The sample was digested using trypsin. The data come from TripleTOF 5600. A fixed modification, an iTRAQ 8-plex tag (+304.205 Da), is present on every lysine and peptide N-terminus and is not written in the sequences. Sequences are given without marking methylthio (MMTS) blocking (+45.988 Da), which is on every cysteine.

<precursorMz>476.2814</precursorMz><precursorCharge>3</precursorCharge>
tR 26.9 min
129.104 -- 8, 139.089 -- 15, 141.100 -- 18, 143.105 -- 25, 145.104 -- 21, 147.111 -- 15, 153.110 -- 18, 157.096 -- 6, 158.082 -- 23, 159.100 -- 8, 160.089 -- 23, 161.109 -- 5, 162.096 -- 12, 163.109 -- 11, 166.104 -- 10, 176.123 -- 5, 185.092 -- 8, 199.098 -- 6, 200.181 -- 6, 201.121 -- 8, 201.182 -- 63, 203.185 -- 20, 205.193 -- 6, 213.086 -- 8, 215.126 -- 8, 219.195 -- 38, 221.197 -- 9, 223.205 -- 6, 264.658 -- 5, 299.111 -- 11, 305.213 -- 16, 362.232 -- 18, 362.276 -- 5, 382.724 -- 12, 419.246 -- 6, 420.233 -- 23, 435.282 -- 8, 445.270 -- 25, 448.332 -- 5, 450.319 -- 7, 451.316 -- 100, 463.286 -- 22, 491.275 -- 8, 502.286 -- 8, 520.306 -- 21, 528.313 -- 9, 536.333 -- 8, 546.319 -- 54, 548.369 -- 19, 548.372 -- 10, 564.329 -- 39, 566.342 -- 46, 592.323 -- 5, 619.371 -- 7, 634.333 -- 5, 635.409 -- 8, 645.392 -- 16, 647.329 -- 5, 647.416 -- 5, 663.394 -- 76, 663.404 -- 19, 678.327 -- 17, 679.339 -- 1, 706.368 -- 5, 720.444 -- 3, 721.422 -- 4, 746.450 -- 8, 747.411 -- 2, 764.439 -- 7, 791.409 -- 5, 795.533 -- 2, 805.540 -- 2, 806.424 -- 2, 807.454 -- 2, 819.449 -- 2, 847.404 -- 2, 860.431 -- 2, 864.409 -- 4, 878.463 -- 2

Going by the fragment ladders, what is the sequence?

Taking the precursor at m/z 476.2814 with its charge of 3+, we get a neutral mass of 1425.822 Da.

For the b series, read from the N-terminus and start from a proton (1.007):
b1 362.232: +361.225 = G with the terminal +304.21
b3 564.329: +202.097 = possibly A + M, or T + T
b4 663.394: +99.065 = V
b5 764.439: +101.045 = T
Beyond the last b ion, up to the whole peptide (MH+, less water): 644.38 = a gap (residues unknown)

Combined: G<gap 202.097>VT<gap 644.38>. These steps give only the mass of each gap.

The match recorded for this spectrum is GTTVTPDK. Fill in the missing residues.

The gap of 202.097 is TT, calculated 202.095.
The gap of 644.38 is PDK(itraq8), calculated 644.380.
Its calculated mass is 1425.829 Da, and the precursor gives 1425.822.

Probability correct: 0.99
Annotation:
451.316,y1+
663.394,b4+
546.319,b3-H2O+
566.342,y2+
564.329,b3+
445.270,b2-H2O+
362.232,b1+
305.213,cleaved tag
382.724,y4++
435.282,a2+
536.333,a3+
764.439,b5+
747.411,y4-NH3+